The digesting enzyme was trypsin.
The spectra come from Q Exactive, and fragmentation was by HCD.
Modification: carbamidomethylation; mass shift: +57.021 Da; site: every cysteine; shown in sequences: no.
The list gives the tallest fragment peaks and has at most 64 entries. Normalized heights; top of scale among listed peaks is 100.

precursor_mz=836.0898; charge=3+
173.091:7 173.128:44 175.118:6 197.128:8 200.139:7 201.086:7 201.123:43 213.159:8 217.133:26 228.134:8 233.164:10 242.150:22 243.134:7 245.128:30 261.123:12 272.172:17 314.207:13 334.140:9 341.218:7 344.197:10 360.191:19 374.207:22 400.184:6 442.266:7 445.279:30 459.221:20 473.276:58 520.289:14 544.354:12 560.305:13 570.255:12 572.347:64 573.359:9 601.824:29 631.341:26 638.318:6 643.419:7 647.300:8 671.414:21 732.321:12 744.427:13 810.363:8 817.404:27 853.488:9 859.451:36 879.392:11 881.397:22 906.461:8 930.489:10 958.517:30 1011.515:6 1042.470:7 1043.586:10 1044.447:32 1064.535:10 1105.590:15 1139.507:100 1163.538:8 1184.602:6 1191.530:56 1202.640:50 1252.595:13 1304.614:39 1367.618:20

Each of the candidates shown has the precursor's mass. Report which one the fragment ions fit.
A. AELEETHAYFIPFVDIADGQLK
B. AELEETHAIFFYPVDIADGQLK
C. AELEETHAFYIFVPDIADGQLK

A

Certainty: high
Fragment assignments: a_2 173.091, b_2 201.086, internal PFV 344.197, y_4 445.279, internal PFVD 459.221, y_5 560.305, y_11++ 601.824, y_6 631.341, y_7 744.427, b_7 810.363, y_8 859.451, b_8 881.397, y_9 958.517, y_10 1105.590, a_10 1163.538, b_10 1191.530, y_11 1202.640, b_11 1304.614